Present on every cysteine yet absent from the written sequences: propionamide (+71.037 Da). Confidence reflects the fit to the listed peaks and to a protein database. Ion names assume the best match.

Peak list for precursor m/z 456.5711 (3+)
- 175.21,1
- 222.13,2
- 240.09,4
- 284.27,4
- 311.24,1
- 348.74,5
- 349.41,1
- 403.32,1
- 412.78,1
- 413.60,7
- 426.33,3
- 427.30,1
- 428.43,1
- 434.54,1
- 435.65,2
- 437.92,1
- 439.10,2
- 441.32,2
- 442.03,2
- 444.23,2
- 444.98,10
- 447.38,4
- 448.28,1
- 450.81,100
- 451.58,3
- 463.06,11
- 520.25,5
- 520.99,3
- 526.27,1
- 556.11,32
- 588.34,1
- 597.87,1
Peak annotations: 284.27 -> y4++ | 348.74 -> y5++ +E | 463.06 -> y7++ +VE | 520.25 -> y8++ +D | 556.11 -> y9++ +A | 444.23 -> b4+ | 240.09 -> b2-H2O+ | 426.33 -> b4-H2O+
Likeliest peptide: EKADVEEVHRR
Posterior probability: 0.99
Alternatives: nothing close
Modified residues: none
Elemental formula: C56H94N20O20
Intensity explained: 30%
Bond coverage: 5 of 10
From protein: V-type ATP synthase subunit E (CPZ25_003365, A0A4P9C4W3)
Location: 51-61
Species: Eubacterium maltosivorans
Stretches of unproven order: E1-K2, V5-E6, V8-R11

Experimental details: Derived from Eubacterium maltosivorans. Sample conditions: material: cells; time: late exponential phase. The protease used was trypsin. Fragmentation: CID; instrument: LTQ Orbitrap. Fragment m/z values are accurate only to about 0.5.